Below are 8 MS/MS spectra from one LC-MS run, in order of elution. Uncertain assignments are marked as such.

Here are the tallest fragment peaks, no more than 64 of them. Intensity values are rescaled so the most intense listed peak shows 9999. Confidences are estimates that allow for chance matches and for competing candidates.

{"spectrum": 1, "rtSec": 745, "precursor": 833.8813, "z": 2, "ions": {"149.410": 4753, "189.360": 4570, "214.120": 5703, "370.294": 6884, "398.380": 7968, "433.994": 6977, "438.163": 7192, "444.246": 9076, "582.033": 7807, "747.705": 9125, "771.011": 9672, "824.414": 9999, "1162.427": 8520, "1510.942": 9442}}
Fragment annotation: y4 at 444.246 | y8 at 824.414 | b3 +AAA at 214.120
Matches:
#1 AAAAEDGEQPGPEPEAK, 60%

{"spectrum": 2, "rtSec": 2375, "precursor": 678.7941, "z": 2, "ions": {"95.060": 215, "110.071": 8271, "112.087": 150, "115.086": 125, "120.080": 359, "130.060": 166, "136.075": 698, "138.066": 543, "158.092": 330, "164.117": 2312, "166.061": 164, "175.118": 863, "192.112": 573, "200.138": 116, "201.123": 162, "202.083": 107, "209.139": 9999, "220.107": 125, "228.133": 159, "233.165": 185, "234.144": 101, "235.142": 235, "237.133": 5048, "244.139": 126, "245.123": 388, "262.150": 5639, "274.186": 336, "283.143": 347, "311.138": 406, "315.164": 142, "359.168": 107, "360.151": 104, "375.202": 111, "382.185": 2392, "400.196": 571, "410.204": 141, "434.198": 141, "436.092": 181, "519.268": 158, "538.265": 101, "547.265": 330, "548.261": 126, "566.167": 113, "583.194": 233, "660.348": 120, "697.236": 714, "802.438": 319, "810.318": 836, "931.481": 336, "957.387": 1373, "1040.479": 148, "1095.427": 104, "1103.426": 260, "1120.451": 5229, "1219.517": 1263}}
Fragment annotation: y1 +R at 175.118 | y2 +S at 262.150 | y4 +GD at 434.198 | y5 +C[+45.9877] at 583.194 | y6 +N at 697.236 | y7 +I at 810.318 | y8 +F at 957.387 | y9 +Y at 1120.451 | y10 +V at 1219.517 | b2 +HV at 237.133 | b3 +Y at 400.196 | b4 +F at 547.265 | b5 +I at 660.348 | b9 at 1095.427 | y1-NH3 at 158.092 | y2-H2O at 244.139 | y2-NH3 at 245.123 | y3-H2O at 359.168 | y3-NH3 at 360.151 | y5-NH3 at 566.167 | y9-NH3 at 1103.426 | b3-H2O at 382.185 | a2 at 209.139 | a4 at 519.268 | int IN-CO at 200.138 | int IN at 228.133 | int YF-CO at 283.143 | int YF at 311.138 | int FIN at 375.202 | int VYF at 410.204 | int NC[+45.9877]GD at 436.092 | int YFIN at 538.265 | imm(H) at 110.071 | imm(R-NH3) at 112.087 | imm(F) at 120.080 | imm(Y) at 136.075
Matches:
#1 HVYFINC[+45.9877]GDSR, 90%
Taxon: Canis lupus

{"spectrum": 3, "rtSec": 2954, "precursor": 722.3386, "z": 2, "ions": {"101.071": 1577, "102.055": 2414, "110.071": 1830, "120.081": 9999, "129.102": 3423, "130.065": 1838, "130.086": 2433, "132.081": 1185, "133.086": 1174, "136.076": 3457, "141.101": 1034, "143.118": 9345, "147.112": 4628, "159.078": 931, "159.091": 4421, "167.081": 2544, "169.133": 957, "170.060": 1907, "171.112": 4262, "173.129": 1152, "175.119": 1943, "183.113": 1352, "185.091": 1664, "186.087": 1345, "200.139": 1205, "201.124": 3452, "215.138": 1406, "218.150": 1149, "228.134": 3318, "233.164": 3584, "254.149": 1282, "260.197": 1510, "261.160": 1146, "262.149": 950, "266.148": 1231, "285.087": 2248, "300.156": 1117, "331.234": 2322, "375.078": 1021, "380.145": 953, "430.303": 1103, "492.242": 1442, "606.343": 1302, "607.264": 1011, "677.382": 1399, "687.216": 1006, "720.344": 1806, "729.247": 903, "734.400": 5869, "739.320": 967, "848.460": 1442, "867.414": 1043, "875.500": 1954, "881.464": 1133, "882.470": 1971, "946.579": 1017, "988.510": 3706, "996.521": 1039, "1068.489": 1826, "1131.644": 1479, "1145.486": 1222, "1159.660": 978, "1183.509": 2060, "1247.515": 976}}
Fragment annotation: y1 +K at 147.112 | y2 +L at 260.197 | y3 +A at 331.234 | y6 +SST at 606.343 | y7 +A at 677.382 | y8 +G at 734.400 | y9 +F at 881.464 | b2 +GL at 171.112 | b3 +E at 300.156 | y1-H2O at 129.102 | y1-NH3 at 130.086 | a2 at 143.118 | imm(E) at 102.055 | imm(F) at 120.081
Matches:
#1 GLEC[+45.9877]NFGASSTALK, 90%
Taxon: Canis lupus

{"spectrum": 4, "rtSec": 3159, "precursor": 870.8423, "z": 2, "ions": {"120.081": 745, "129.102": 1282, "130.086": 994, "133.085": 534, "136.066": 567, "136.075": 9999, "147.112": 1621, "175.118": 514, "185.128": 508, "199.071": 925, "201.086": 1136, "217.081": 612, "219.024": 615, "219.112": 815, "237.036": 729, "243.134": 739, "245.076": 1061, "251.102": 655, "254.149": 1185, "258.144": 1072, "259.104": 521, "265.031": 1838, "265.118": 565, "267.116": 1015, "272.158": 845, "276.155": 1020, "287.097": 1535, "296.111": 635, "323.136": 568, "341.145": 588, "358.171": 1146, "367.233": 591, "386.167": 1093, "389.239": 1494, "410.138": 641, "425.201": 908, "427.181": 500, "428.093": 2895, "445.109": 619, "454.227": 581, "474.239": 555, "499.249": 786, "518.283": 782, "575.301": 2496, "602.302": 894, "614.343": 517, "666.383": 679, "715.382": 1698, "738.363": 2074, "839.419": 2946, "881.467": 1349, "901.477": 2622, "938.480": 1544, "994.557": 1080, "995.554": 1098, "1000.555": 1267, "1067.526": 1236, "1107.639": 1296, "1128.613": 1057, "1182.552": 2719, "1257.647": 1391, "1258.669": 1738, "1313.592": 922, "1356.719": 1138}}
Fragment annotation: y1 +K at 147.112 | y2 +E at 276.155 | y3 +L at 389.239 | y4 +E at 518.283 | y5 +G at 575.301 | y6 +Y at 738.363 | y7 +T at 839.419 | y8 +V at 938.480 | y9 +E at 1067.526 | y10 +D at 1182.552 | y11 +M at 1313.592 | b2 +C[+45.9877]D at 265.031 | b3 +Y at 428.093 | y1-H2O at 129.102 | y1-NH3 at 130.086 | y2-H2O at 258.144 | a2 at 237.036 | int DE-CO at 217.081 | int EL at 243.134 | int DE at 245.076 | int TY at 265.118 | int DYM at 410.138 | imm(Y) at 136.075
Matches:
#1 C[+45.9877]DYMDEVTYGELEK, 90%
Taxon: Canis lupus

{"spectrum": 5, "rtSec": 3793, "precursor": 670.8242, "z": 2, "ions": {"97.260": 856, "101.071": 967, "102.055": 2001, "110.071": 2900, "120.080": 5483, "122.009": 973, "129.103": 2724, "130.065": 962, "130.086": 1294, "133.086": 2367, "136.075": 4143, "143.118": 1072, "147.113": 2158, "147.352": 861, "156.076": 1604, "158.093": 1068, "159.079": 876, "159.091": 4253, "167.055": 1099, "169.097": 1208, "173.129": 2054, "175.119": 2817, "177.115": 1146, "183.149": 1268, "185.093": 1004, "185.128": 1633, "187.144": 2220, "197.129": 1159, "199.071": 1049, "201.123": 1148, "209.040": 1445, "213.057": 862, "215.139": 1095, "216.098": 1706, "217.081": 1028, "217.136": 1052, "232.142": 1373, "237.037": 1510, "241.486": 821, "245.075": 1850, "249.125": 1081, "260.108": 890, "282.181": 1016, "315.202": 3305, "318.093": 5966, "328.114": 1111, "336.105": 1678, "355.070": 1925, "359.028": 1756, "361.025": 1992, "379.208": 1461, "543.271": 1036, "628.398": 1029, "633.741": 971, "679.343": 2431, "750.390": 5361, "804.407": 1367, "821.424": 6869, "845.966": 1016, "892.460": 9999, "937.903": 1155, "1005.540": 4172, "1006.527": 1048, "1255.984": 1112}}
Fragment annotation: y1 +R at 175.119 | y2 +G at 232.142 | y3 +F at 379.208 | y6 +NSV at 679.343 | y7 +A at 750.390 | y8 +A at 821.424 | y9 +A at 892.460 | y10 +L at 1005.540 | b2 +C[+45.9877]S at 237.037 | b3 +V at 336.105 | y1-NH3 at 158.093 | y8-NH3 at 804.407 | b3-H2O at 318.093 | a1 at 122.009 | a2 at 209.040 | int LA at 185.128 | imm(F) at 120.080
Matches:
#1 C[+45.9877]SVLAAANSVFGR, 90%

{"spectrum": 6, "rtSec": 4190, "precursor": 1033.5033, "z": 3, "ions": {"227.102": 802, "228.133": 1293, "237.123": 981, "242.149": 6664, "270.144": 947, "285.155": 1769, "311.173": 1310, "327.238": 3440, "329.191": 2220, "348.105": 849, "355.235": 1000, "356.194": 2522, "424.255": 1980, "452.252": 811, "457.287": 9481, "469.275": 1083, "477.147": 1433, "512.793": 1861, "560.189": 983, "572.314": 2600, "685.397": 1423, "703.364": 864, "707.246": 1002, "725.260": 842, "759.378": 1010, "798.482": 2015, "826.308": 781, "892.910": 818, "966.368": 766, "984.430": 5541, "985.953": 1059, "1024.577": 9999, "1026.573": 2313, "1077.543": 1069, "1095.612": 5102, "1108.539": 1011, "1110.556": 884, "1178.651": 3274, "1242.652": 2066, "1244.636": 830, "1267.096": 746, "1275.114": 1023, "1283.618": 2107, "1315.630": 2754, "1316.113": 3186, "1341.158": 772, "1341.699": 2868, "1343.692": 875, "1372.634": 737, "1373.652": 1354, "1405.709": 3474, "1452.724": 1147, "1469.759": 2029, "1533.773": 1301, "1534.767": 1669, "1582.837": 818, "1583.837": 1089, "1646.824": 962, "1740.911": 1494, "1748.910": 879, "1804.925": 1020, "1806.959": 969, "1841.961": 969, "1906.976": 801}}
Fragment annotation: y3 +GPR at 329.191 | y4 +K at 457.287 | y5 +D at 572.314 | y6 +I at 685.397 | y7 +I at 798.482 | y9 +PE at 1024.577 | y9^2 at 512.793 | y10 +A at 1095.612 | y11 +M[+15.9949] at 1242.652 | y12 +Y at 1405.709 | y12^2 at 703.364 | y13 +Q at 1533.773 | y16 +GTL at 1804.925 | y19^2 +TFT at 1077.543 | y22^2 +C[+45.9877]TE at 1267.096 | y23^2 +P at 1315.630 | y24^2 +N at 1372.634 | b3 +LAG at 242.149 | b4 +I at 355.235 | b5 +N at 469.275 | y11-CH4SO at 1178.651 | y17-CH4SO at 1841.961 | y23-CH4SO^2 at 1283.618 | b5-NH3 at 452.252 | a4 at 327.238 | int PE at 227.102 | int IN at 228.133 | int GIN at 285.155 | int PC[+45.9877]T at 348.105 | int AGIN at 356.194 | int PC[+45.9877]TE at 477.147 | int PC[+45.9877]TETF at 725.260 | y13 M+1 at 1534.767
Matches:
#1 LAGINPC[+45.9877]TETFTGTLQYM[+15.9949]APEIIDKGPR, 90%
Taxon: Canis lupus

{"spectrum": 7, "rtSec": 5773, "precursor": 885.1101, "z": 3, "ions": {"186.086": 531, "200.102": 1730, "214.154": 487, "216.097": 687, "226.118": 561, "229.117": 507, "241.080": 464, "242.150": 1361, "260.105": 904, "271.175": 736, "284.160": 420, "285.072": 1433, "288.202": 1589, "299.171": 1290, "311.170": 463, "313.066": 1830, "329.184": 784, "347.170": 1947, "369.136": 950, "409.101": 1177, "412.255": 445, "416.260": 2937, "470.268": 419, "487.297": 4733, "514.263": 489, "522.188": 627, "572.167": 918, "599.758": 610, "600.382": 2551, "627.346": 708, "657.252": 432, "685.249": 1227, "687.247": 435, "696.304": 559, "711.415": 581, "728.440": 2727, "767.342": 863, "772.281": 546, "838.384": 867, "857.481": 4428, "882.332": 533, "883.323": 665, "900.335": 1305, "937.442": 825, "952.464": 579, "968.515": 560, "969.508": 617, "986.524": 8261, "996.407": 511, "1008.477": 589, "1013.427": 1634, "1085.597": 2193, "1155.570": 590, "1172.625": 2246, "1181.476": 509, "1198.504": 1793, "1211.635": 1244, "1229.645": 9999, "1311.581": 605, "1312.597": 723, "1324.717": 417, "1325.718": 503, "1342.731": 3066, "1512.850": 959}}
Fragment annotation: y2 +LR at 288.202 | y3 +Q at 416.260 | y4 +A at 487.297 | y5 +L at 600.382 | y6 +Q at 728.440 | y7 +E at 857.481 | y8 +E at 986.524 | y9 +V at 1085.597 | y10 +S at 1172.625 | y11 +G at 1229.645 | y12 +I at 1342.731 | b2 +YC[+45.9877] at 313.066 | b4 +MQ at 572.167 | b5 +L at 685.249 | b6 +S at 772.281 | b7 +Q at 900.335 | b8 +I at 1013.427 | b10 +QG at 1198.504 | b11 +L at 1311.581 | y2-NH3 at 271.175 | y4-NH3 at 470.268 | y6-NH3 at 711.415 | y8-H2O at 968.515 | y11-H2O at 1211.635 | y12-H2O at 1324.717 | b7-H2O at 882.332 | b10-NH3 at 1181.476 | a2 at 285.072 | a5 at 657.252 | int QG at 186.086 | int AQ at 200.102 | int QL-CO at 214.154 | int SQ at 216.097 | int VE at 229.117 | int QL at 242.150 | int MQ at 260.105 | int IQG at 299.171 | int QLS-H2O at 311.170 | int QLS at 329.184 | int C[+45.9877]MQ at 409.101 | int IQGL at 412.255 | int C[+45.9877]MQL at 522.188 | y12-H2O M+1 at 1325.718
Matches:
#1 YC[+45.9877]MQLSQIQGLIGSVEEQLAQLR, 90%
Taxon: Homo sapiens

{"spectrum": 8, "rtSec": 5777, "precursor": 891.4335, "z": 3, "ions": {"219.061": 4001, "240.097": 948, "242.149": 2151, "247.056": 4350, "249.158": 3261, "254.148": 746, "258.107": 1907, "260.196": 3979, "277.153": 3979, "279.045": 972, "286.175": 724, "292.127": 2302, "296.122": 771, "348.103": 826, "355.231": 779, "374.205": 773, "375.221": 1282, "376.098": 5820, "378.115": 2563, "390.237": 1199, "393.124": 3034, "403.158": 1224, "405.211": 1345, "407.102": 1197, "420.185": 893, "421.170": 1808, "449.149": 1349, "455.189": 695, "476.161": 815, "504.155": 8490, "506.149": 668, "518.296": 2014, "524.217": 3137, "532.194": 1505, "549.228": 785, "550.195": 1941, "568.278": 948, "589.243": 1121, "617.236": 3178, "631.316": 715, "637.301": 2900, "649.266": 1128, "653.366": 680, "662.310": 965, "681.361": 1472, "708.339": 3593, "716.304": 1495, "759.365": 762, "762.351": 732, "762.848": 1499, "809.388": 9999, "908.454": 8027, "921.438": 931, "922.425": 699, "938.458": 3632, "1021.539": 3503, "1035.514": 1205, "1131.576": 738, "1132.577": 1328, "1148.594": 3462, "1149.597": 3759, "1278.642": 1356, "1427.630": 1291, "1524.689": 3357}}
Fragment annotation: y2 +IK at 260.196 | y3 +D at 375.221 | y4 +C[+45.9877] at 524.217 | y5 +L at 637.301 | y6 +A at 708.339 | y7 +T at 809.388 | y8 +V at 908.454 | y9 +L at 1021.539 | y10 +Q at 1149.597 | y11 +E at 1278.642 | y12 +C[+45.9877] at 1427.630 | y13 +P at 1524.689 | y13^2 at 762.848 | b2 +YL at 277.153 | b3 +L at 390.237 | b4 +Q at 518.296 | b5 +Y at 681.361 | b7 +QE at 938.458 | b8 +P at 1035.514 | b9 +I at 1148.594 | y10-NH3 at 1132.577 | y11-NH3^2 at 631.316 | b7-NH3 at 921.438 | b9-NH3 at 1131.576 | a2 at 249.158 | a5 at 653.366 | int PC[+45.9877]-CO at 219.061 | int QE-H2O at 240.097 | int LQ at 242.149 | int PC[+45.9877] at 247.056 | int QE at 258.107 | int C[+45.9877]E at 279.045 | int TAL at 286.175 | int QY at 292.127 | int LLQ at 355.231 | int PC[+45.9877]E at 376.098 | int LC[+45.9877]D at 378.115 | int YQE-H2O at 403.158 | int LQY at 405.211 | int C[+45.9877]EQ at 407.102 | int QYQ at 420.185 | int YQE at 421.170 | int ALC[+45.9877]D at 449.149 | int PC[+45.9877]EQ at 504.155 | int QYQE at 549.228 | int PC[+45.9877]EQL at 617.236 | int PC[+45.9877]EQLV at 716.304
Matches:
#1 YLLQYQEPIPC[+45.9877]EQLVTALC[+45.9877]DIK, 90%
Taxon: Canis lupus

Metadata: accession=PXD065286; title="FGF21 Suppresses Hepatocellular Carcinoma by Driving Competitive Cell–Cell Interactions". Species sampled: Canis lupus familiaris. Sample conditions: strain: MDCK; material: cells; genotype: FLAG-tagged ASK1 stable expression with tetracycline-inducible Scrib shRNA; extract: biotin switch, anti-FLAG immunoprecipitation of ASK1, trypsin digest. Proteolysis: trypsin. Run on Q Exactive.